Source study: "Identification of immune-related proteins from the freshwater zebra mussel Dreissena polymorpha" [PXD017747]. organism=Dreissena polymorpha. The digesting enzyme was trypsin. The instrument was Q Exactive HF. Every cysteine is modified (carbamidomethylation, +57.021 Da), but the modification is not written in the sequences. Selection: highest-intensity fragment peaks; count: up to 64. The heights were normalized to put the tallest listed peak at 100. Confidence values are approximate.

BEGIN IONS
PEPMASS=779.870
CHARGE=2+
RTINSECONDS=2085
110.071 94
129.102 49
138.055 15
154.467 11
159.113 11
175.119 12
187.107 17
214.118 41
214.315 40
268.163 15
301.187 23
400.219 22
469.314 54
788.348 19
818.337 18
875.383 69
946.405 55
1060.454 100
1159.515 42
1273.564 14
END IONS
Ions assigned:
ion	m/z
y3	301.19
y10	946.41
y11	1060.45
y12	1159.52
y13	1273.56
b2	187.11
b4	400.22
y1-H2O	129.10
b3-H2O	268.16
a2	159.11
int(VN)	214.12
Plausible peptides: {"VSVNVNAGSGDEEGPK": "99%"}
PTMs: none
Elemental formula: C63H103N19O27
Calculated mass: 1557.7271 Da
Intensity explained: 54%
Cleavages seen: 6 of 15
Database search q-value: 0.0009
Precursor neutral mass: 1557.725 Da
Residues the ladder does not order: V1-S2, A7-E13, G14-K16